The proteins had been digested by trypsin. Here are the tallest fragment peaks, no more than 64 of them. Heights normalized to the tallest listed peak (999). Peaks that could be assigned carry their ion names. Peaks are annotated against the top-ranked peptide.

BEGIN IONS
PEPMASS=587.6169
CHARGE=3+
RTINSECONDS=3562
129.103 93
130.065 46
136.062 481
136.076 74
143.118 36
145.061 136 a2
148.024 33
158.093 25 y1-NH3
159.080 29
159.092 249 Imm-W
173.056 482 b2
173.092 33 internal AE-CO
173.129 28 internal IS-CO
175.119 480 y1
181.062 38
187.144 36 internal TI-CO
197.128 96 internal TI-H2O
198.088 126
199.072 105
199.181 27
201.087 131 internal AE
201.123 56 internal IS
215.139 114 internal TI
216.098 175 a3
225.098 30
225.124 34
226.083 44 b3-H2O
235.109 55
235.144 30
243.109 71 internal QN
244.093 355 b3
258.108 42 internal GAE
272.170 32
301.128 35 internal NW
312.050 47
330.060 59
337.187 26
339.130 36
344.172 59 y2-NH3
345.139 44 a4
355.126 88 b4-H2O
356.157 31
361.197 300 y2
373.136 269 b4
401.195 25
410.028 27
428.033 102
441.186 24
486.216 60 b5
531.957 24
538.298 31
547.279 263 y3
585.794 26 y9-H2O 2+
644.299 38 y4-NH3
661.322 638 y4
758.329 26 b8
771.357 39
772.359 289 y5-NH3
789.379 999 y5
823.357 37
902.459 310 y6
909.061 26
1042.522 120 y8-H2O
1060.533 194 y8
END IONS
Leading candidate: DGAEISQGTIQNWWR
How sure: firm, 99%
Close rivals: -
Modified residues: none; Precursor error: +0.6 ppm; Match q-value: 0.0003; Observed mass: 1759.829 Da